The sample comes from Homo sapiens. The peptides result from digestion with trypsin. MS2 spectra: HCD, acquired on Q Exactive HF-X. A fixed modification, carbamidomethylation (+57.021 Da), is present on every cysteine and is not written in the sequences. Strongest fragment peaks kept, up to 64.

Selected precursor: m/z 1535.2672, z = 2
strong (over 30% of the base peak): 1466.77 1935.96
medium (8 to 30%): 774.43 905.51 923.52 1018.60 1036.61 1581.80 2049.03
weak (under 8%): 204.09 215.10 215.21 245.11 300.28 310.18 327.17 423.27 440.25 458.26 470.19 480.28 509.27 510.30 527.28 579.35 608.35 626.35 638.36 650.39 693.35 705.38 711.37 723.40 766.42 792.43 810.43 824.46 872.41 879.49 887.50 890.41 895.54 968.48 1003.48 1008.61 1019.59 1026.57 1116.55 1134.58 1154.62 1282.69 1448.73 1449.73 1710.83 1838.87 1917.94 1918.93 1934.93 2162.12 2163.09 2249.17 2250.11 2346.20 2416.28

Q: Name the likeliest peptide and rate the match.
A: LVSSAVS[+79.9663]PSIIPQEDPSQQFLQQSLER[+6.0201] 98%

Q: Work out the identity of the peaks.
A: 310.18 y2; 423.27 y3; 440.25 b5-18; 458.26 b5; 470.19 internal PQED; 510.30 y4; 626.35 b7-98; 638.36 y5; 723.40 b8-98; 766.42 y6; 810.43 b9-98; 879.49 y7; 890.41 b9-18; 923.52 b10-98; 968.48 y16^2+; 1003.48 b10-18; 1026.57 y8; 1036.61 b11-98; 1116.55 b11-18; 1134.58 b11; 1154.62 y9; 1282.69 y10; 1449.73 y12-17; 1466.77 y12; 1581.80 y13; 1710.83 y14; 1838.87 y15; 1917.94 y16-18; 1918.93 y16-17; 1935.96 y16; 2049.03 y17; 2162.12 y18; 2249.17 y19; 2346.20 y20

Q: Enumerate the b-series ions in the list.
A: b5 and b11.

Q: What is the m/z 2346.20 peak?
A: m/z 2346.20 is labelled y20, which refers to the last 20 residues (PSIIPQEDPSQQFLQQSLER), charge 1+.